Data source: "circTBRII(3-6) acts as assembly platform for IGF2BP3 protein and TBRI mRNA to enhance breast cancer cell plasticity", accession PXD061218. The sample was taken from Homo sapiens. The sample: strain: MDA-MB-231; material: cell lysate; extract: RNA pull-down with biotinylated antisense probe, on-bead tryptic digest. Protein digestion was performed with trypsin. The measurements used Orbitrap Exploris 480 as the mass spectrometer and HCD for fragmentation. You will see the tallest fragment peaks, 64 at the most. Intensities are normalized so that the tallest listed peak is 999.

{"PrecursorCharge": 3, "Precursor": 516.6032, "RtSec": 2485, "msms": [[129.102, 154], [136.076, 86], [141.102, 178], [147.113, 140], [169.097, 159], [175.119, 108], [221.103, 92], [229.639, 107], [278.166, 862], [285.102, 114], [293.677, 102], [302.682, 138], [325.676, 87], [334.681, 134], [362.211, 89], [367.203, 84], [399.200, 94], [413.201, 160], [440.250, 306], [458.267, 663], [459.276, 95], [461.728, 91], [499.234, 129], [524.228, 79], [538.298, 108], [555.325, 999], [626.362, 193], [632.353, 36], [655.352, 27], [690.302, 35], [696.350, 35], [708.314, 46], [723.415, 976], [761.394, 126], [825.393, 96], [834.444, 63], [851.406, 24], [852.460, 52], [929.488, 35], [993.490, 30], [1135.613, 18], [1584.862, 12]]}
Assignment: HM[Oxidation]KPSVEPAPPVSR
Reliability: 99%
PTMs: oxidation on M2; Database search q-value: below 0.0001; From protein: Ribonuclease H1 (RNASEH1, O60930); Position in protein: 117-130; Neutral mass: 1546.788 Da; Residues whose order the peaks leave open: H1-M2, P4-V6, P11-S13
Labelled peaks: 175.12 [y(1) +R], 229.64 [y(4)^2 +PVS], 555.33 [y(5) +P], 278.17 [y(5)^2], 626.36 [y(6) +A], 723.42 [y(7) +P], 362.21 [y(7)^2], 852.46 [y(8) +E], 1135.61 [y(11) +PSV], 632.35 [y(12)^2 +K], 285.10 [b(2) +HM[Oxidation]], 413.20 [b(3) +K], 696.35 [b(6) +PSV], 825.39 [b(7) +E], 461.73 [b(8)^2 +P], 993.49 [b(9) +A], 538.30 [y(5)-NH3], 834.44 [y(8)-H2O], 221.10 [b(2)-CH4SO], 761.39 [b(7)-CH4SO], 929.49 [b(9)-CH4SO], 141.10 [internal PA-CO], 169.10 [internal PA]